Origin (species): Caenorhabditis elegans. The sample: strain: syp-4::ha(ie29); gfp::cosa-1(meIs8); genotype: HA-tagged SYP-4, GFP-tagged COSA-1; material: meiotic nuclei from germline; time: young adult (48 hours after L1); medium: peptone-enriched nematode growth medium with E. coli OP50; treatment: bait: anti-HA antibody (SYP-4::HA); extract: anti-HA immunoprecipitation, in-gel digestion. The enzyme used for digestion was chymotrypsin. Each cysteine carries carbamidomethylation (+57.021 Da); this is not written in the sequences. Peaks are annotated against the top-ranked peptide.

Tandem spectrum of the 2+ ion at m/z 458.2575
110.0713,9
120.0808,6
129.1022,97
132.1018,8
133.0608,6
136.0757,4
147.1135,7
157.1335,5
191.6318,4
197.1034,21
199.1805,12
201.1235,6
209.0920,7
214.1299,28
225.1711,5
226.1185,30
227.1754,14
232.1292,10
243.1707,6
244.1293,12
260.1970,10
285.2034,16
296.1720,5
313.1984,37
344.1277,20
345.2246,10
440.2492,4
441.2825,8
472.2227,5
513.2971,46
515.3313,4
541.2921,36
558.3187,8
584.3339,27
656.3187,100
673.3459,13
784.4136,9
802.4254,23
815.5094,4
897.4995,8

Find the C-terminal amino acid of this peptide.
Leucine or isoleucine, symbol L/I.

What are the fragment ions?
y1 +L (132.1018), y2 +K (260.1970), b2 +GR (214.1299), b3 +V (313.1984), b5 +PM (541.2921), b6 +D (656.3187), b7 +K (784.4136), y2-NH3 (243.1707), b2-NH3 (197.1034), b3-NH3 (296.1720), a3 (285.2034), a5 (513.2971), internal PMD (344.1277), internal PMDK (472.2227)

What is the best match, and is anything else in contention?
GRVPMDKL 99%

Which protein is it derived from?
Probable 3-ketoacyl-CoA thiolase (hadb-1, P34255), residues 384 to 391.

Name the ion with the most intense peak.
m/z: 656.3187 | Ion: b6 | Description: the first 6 residues (GRVPMD), charge 1+

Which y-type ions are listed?
y1 and y2.

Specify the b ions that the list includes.
b2, b3, b5, b6 and b7.